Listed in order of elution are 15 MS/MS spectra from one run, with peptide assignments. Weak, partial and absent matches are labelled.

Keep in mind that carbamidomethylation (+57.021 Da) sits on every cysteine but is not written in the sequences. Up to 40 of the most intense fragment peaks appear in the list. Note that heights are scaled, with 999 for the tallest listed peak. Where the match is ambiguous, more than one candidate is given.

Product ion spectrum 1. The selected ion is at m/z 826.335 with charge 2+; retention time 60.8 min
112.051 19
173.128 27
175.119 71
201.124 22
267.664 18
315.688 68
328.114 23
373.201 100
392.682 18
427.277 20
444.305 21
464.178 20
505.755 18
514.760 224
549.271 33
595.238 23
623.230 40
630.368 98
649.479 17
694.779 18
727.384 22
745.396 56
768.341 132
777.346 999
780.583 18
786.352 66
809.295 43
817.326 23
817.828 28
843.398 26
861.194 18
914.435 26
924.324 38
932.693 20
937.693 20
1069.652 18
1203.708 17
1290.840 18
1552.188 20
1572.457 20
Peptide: (pyro)-QSEES(ph)PADDGELRR
Match confidence: near certain
Alternatives: none
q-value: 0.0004
Order not shown by the fragments: Q1-E3, E4-S5, P6-D8, G10-E11, L12-R13
Fragment assignments:
- 777.346: precursor-H3PO4(2+)
- 514.760: y9(2+)
- 630.368: y5
- 175.119: y1
- 745.396: y6
- 809.295: b8-H3PO4
- 623.230: b6-H3PO4
- 924.324: b9-H3PO4
- 549.271: y10-H3PO4(2+)
- 817.828: precursor-NH3(2+)
- 914.435: y8-NH3
- 843.398: y7-NH3
- 817.326: precursor-H2O(2+)
- 328.114: b3
- 727.384: y6-H2O
- 444.305: y3
- 427.277: y3-NH3
- 505.755: y9-H2O(2+)

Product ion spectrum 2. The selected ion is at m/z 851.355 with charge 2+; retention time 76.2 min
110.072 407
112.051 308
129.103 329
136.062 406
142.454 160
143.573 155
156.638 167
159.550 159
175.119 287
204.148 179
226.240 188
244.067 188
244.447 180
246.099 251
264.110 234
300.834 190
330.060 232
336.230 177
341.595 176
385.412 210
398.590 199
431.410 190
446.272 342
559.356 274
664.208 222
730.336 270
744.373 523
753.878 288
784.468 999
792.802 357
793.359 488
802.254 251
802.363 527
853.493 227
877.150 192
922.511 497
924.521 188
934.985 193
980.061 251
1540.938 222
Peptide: GSHS(ph)QSSS(ph)PGALTLGR
Match confidence: likely
Alternatives: GSHSQS(ph)SS(ph)PGALTLGR, long shot
Fragment assignments, assuming the first:
- 784.468: y8
- 802.363: precursor-H3PO4(2+)
- 110.072: imm H
- 446.272: y4
- 175.119: y1
- 559.356: y5
- 730.336: y14-H3PO4(2+)
- 264.110: b3-H2O
- 853.493: y9-H3PO4
- 664.208: b6

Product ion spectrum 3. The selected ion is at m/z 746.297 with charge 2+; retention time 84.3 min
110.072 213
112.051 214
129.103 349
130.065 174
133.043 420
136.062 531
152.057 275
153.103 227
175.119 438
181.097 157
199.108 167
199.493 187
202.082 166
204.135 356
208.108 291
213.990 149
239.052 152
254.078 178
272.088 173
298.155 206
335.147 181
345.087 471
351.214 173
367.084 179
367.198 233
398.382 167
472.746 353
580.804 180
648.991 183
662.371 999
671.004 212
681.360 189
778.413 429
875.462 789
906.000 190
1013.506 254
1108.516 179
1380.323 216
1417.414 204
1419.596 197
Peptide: DSCSS(ph)PPSLNYGK
Match confidence: very likely
Alternatives: DSCS(ph)SPPSLNYGK, long shot
Order not shown by the fragments: D1-S5, S8-N10, G12-K13
Fragment assignments, assuming the first:
- 875.462: y8
- 345.087: b3-H2O
- 778.413: y7
- 133.043: imm C(cam)
- 204.135: y2
- 472.746: y9-H3PO4(2+)
- 129.103: y1-H2O
- 367.198: y3
- 681.360: y6

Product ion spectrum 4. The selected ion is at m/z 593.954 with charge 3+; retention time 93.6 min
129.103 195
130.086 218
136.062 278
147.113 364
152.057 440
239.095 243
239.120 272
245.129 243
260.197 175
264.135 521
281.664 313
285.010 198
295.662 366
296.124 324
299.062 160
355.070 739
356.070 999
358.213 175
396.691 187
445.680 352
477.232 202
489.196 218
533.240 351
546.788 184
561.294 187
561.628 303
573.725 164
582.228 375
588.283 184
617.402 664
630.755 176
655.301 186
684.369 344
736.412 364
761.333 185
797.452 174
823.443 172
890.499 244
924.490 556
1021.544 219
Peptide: HRNS(ph)LSDSADPFLIK
Match confidence: near certain
Alternatives: none
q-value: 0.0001
Order not shown by the fragments: H1-L5, S6-D7, A9-D10, F12-L13
Fragment assignments:
- 617.402: y5
- 582.228: b10(2+)
- 295.662: b5-H3PO4(2+)
- 147.113: y1
- 445.680: b7(2+)
- 533.240: b10-H3PO4(2+)
- 561.628: precursor-H3PO4(3+) M+1
- 239.120: b4-H3PO4(2+)
- 890.499: y8
- 245.129: int(PF)
- 130.086: y1-NH3
- 489.196: b8(2+)
- 477.232: b4-H3PO4
- 129.103: y1-H2O
- 396.691: b7-H3PO4(2+)
- 561.294: precursor-H3PO4(3+)
- 655.301: b12-H3PO4(2+)
- 588.283: precursor-NH3(3+)
- 546.788: y10(2+)
- 630.755: b11(2+)
- 358.213: int(PFL)
- 260.197: y2

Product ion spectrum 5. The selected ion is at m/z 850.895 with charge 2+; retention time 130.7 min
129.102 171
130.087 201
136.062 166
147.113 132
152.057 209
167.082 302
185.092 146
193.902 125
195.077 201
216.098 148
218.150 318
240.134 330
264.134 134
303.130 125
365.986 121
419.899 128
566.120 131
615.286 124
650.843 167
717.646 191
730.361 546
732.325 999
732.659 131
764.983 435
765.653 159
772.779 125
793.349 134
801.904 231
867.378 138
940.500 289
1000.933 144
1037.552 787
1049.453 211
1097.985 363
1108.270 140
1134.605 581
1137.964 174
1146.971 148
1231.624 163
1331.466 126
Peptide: SQSPS(ph)PPPLPEDLEK
Match confidence: near certain
Alternatives: none
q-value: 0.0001
Order not shown by the fragments: S1-Q2, P4-S5, P8-L9, P10-E14
Fragment assignments:
- 1037.552: y9
- 1134.605: y10
- 730.361: y6
- 940.500: y8
- 801.904: precursor-H3PO4(2+)
- 130.087: y1-NH3
- 129.102: y1-H2O
- 650.843: y12-H3PO4(2+)
- 216.098: b2
- 147.113: y1
- 303.130: b3

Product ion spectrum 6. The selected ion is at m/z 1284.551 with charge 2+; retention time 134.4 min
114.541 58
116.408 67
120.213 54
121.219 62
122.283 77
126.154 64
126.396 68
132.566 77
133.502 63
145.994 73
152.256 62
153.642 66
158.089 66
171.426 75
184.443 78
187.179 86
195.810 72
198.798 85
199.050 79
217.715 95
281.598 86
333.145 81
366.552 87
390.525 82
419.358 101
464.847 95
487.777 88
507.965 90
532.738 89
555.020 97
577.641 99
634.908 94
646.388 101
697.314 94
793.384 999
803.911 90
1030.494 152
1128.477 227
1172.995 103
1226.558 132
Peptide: SGTSTPTT(ph)PGSTAITPGT(ph)PPSYSSR
Match confidence: long shot
Alternatives: SGTST(ph)PTTPGSTAITPGT(ph)PPSYSSR, long shot; SGTSTPTTPGSTAIT(ph)PGT(ph)PPSYSSR, long shot; SGTSTPTTPGS(ph)TAITPGT(ph)PPSYSSR, long shot
Fragment assignments, assuming the first:
- 793.384: y7
- 1128.477: y10
- 1030.494: y10-H3PO4
- 333.145: b4

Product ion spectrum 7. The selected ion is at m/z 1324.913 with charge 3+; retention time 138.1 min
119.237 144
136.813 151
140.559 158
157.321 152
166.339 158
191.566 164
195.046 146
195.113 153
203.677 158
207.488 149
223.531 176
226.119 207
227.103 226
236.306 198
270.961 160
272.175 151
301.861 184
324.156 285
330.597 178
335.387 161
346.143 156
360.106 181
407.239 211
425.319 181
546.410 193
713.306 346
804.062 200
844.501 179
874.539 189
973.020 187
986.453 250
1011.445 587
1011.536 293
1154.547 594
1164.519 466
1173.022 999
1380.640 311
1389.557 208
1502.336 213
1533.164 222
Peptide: VPAPES(ph)TASDEAPGAPAPPEPPESCAPEPAPEGPSQSER
Match confidence: long shot
Alternatives: VPAPESTAS(ph)DEAPGAPAPPEPPESCAPEPAPEGPSQSER, long shot; VPAPEST(ph)ASDEAPGAPAPPEPPESCAPEPAPEGPSQSER, long shot
Fragment assignments, assuming the first:
- 1173.022: y22(2+)
- 1154.547: y11
- 1011.445: y19(2+)
- 1164.519: y22-NH3(2+)
- 1380.640: y13
- 324.156: int(PPE)
- 986.453: y9
- 1389.557: b14
- 226.119: int(APG)

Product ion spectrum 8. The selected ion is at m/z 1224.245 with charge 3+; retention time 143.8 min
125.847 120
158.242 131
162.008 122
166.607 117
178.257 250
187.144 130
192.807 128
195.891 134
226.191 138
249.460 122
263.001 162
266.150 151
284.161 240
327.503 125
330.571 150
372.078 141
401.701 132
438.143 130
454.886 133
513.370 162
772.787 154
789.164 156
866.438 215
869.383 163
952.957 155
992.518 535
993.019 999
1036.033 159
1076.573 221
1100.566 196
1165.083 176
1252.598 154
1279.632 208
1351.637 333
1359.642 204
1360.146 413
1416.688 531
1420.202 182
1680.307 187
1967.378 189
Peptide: ITS(ph)VSTGNLCTEEQSPPPRPEAYPIPTQTYTR
Match confidence: long shot
Alternatives: ITSVS(ph)TGNLCTEEQSPPPRPEAYPIPTQTYTR, long shot; IT(ph)SVSTGNLCTEEQSPPPRPEAYPIPTQTYTR, long shot; ITSVST(ph)GNLCTEEQSPPPRPEAYPIPTQTYTR, long shot
Fragment assignments, assuming the first:
- 993.019: y17(2+) M+1
- 992.518: y17(2+)
- 1360.146: y23(2+) M+1
- 284.161: b3-H3PO4
- 1076.573: y9
- 866.438: y7
- 1279.632: y22(2+)
- 1359.642: y23(2+)
- 1036.033: y18(2+)
- 187.144: a2

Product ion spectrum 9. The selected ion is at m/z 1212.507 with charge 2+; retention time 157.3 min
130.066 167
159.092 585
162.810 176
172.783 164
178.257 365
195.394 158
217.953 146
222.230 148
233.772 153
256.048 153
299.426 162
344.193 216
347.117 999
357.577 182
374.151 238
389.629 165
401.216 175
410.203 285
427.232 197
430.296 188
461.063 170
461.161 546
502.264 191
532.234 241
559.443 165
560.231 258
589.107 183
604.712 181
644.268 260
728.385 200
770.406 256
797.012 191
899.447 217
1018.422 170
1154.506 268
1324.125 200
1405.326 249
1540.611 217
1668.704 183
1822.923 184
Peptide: WCNVQSTQEEFEELTTS(ph)QK
Match confidence: likely
Alternatives: none
Fragment assignments:
- 347.117: b2
- 159.092: imm W
- 461.161: b3
- 644.268: y5
- 560.231: b4
- 532.234: a4
- 374.151: int(CNV)
- 344.193: y3-H3PO4

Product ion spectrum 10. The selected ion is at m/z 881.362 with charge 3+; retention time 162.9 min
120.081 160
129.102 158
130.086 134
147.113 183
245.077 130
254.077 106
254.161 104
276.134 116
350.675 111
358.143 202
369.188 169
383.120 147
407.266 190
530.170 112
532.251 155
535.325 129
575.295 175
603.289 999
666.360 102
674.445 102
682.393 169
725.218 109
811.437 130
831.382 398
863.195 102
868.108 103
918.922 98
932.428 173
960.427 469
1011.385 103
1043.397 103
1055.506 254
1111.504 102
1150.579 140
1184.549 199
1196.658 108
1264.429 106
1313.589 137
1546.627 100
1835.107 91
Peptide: RPDYAPMESS(ph)DEEDEEFQFIK
Match confidence: toss-up
Alternatives: RPDYAPMES(ph)SDEEDEEFQFIK, toss-up
Fragment assignments, assuming the first:
- 603.289: b5
- 960.427: b8
- 831.382: b7
- 1055.506: y8
- 358.143: int(PME)
- 1184.549: y9
- 407.266: y3
- 147.113: y1
- 575.295: a5
- 932.428: a8
- 682.393: y5
- 369.188: b3
- 120.081: imm F
- 129.102: y1-H2O
- 532.251: b4
- 1313.589: y10
- 130.086: y1-NH3
- 811.437: y6
- 245.077: int(DE)
- 535.325: y4
- 276.134: int(FQ)
- 350.675: b6(2+)
- 254.161: b2
- 1011.385: y16-H2O(2+)

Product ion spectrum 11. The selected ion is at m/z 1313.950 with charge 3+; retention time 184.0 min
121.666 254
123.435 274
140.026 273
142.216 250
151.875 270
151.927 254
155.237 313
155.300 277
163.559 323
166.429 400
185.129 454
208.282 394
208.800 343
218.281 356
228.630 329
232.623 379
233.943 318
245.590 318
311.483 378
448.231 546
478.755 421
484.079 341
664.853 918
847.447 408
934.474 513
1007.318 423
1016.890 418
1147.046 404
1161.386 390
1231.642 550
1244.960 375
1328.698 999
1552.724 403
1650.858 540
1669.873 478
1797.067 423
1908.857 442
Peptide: ALASIYSPDHTNNSFSSNPSTPVGS(ph)PPSLSAGTAVWSR
Match confidence: toss-up
Alternatives: ALASIYS(ph)PDHTNNSFSSNPSTPVGSPPSLSAGTAVWSR, long shot
Fragment assignments, assuming the first:
- 1328.698: y13
- 664.853: y13(2+)
- 1231.642: y12
- 448.231: y3
- 1650.858: y17-H3PO4
- 934.474: y9
- 185.129: b2
- 847.447: y8
- 1552.724: y15

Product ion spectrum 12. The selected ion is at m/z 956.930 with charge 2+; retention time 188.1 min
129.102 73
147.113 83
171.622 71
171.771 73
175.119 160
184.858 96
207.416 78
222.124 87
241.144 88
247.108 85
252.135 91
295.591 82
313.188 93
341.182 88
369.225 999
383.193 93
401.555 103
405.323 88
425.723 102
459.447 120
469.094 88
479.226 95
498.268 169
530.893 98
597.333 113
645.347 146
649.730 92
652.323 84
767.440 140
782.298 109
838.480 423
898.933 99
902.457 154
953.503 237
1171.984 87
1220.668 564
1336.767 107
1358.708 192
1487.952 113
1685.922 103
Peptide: LS(ph)SASS(ph)PGLDAGLVEPPR
Match confidence: toss-up
Alternatives: LSS(ph)ASS(ph)PGLDAGLVEPPR, toss-up; LSSAS(ph)S(ph)PGLDAGLVEPPR, long shot
Fragment assignments, assuming the first:
- 369.225: y3
- 1220.668: y12
- 838.480: y8
- 953.503: y9
- 498.268: y4
- 175.119: y1
- 645.347: y13-H3PO4(2+)
- 767.440: y7
- 597.333: y5
- 383.193: int(PGLD)
- 341.182: b4-H3PO4

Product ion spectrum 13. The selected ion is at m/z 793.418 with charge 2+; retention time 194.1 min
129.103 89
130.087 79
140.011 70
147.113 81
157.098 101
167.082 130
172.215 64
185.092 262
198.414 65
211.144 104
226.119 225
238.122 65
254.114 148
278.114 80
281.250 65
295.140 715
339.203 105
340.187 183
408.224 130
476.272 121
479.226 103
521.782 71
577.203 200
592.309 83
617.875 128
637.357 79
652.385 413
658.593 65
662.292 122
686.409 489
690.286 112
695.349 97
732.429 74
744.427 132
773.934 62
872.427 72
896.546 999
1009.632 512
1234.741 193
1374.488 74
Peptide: SPS(ph)PQLPLPIESIK
Match confidence: near certain
Alternatives: none
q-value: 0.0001
Order not shown by the fragments: S1-P2, P4-Q5, P7-L8, P9-I10, E11-I13
Fragment assignments:
- 896.546: y8
- 1009.632: y9
- 686.409: y6
- 652.385: y12-H3PO4(2+)
- 185.092: b2
- 226.119: int(PQ)
- 577.203: b5
- 1234.741: y11
- 340.187: int(PIE)
- 254.114: b3-H3PO4
- 744.427: precursor-H3PO4(2+)
- 167.082: b2-H2O
- 617.875: y11(2+)
- 662.292: a6
- 476.272: y4
- 690.286: b6
- 339.203: int(PQL)
- 211.144: int(LP)
- 479.226: b5-H3PO4
- 157.098: a2
- 129.103: y1-H2O
- 592.309: b6-H3PO4
- 147.113: y1
- 637.357: int(PLPIES)
- 130.087: y1-NH3

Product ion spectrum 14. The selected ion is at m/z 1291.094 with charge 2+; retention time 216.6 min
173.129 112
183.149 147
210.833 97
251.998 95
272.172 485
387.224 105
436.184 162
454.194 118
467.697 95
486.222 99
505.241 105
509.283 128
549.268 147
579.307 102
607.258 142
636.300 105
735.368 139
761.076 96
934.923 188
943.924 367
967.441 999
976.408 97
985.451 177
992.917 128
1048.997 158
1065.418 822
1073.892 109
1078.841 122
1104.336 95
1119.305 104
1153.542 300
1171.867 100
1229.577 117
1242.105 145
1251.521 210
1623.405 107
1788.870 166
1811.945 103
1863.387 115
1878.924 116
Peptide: SLVSPIPS(ph)PTGTISVPNSCPAS(ph)PR
Match confidence: likely
Alternatives: SLVSPIPSPT(ph)GTISVPNSCPAS(ph)PR, long shot
Fragment assignments, assuming the first:
- 967.441: y9-H3PO4
- 1065.418: y9
- 272.172: y2
- 943.924: y18-H3PO4(2+)
- 1153.542: y11-H3PO4
- 1251.521: y11
- 1048.997: y20-H3PO4(2+)
- 1242.105: precursor-H3PO4(2+)
- 607.258: y5
- 509.283: y5-H3PO4
- 992.917: y18(2+)
- 173.129: a2
- 387.224: b4

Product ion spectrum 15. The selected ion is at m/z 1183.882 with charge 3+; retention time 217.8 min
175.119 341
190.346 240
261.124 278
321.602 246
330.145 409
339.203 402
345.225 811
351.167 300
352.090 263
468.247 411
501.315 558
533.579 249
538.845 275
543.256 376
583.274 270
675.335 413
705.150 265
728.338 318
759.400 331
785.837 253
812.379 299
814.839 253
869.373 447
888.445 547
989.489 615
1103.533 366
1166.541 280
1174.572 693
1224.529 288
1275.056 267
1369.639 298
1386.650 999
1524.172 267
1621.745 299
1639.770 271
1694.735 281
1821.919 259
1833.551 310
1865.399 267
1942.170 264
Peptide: VNPYSVIDITPLQEDQPSS(ph)PDANTEEEGVGLR
Match confidence: very likely
Alternatives: none
Order not shown by the fragments: V1-D8, P11-Q16, P17-S19, P20-D21, T24-E25, G28-V29, G30-L31
Fragment assignments:
- 1386.650: y13
- 345.225: y3
- 1174.572: y11
- 989.489: y9
- 501.315: y5
- 888.445: b8
- 869.373: y16(2+)
- 675.335: int(PYSVID)
- 468.247: int(PLQE)
- 339.203: int(PLQ)
- 543.256: b5-H2O
- 1103.533: y10
- 175.119: y1
- 759.400: y7
- 728.338: y14-H3PO4(2+)
- 1224.529: y22(2+)
- 261.124: int(PY)
- 1639.770: y16-H3PO4
- 583.274: int(PLQED)
- 1275.056: y23(2+)
- 352.090: int(PSS(ph))

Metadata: In terms of species, the sample is from Mus musculus. The sample: material: cerebellar neural progenitor cells (primary culture); extract: phosphopeptides. Protease: trypsin. The instrument in this experiment was LTQ Orbitrap Elite.